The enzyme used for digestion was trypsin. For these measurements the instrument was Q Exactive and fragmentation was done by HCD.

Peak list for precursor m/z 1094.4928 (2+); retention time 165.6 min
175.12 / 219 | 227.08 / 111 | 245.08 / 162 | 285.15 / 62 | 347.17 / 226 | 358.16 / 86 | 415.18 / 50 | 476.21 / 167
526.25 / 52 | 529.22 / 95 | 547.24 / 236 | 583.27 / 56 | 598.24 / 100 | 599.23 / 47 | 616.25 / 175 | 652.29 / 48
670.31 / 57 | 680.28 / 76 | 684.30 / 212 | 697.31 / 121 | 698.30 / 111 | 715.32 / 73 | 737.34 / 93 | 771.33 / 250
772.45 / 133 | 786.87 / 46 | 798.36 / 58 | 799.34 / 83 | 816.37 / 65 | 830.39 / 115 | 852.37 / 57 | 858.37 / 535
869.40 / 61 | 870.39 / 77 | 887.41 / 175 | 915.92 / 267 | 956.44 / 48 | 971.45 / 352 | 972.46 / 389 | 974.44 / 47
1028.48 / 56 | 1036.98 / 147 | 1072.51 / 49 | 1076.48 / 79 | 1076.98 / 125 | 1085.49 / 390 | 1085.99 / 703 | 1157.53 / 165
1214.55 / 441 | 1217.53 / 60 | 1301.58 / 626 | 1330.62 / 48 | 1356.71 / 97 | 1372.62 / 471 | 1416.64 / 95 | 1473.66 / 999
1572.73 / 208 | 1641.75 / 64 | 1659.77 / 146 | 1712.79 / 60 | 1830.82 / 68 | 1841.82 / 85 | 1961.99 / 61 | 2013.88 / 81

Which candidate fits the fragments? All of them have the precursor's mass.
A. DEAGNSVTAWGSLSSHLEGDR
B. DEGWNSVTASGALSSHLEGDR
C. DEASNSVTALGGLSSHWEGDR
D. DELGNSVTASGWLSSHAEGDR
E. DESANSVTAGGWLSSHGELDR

Best fit: D

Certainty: 99%
Annotated peaks: y14 (1473.66), prec-NH3++ (1085.99), y12 (1301.58), y8 (858.37), y13 (1372.62), y11 (1214.55), prec-H2O++ (1085.49), y19++ (972.46), y9 (971.45), y18++ (915.92), y7 (771.33), y5 (547.24), y3 (347.17), y1 (175.12), y6 (684.30), y15 (1572.73), b6 (616.25), b9 (887.41), y4 (476.21), y10 (1157.53), b2 (245.08), y20++ (1036.98), y16 (1659.77), b7-H2O (697.31), y16++ (830.39), b7-NH3 (698.30), b6-H2O (598.24), b5 (529.22), y14++ (737.34), b3 (358.16), b18 (1841.82), b8-NH3 (799.34), b20 (2013.88), b9-NH3 (870.39), b7 (715.32), y18 (1830.82), b8 (816.37), b16 (1641.75), internal LGN (285.15), b9-H2O (869.40), b17 (1712.79), b12 (1217.53), b8-H2O (798.36), y20-NH3++ (1028.48), b4 (415.18), b10-H2O (956.44), b13 (1330.62), b10 (974.44), b6-NH3 (599.23), y15++ (786.87)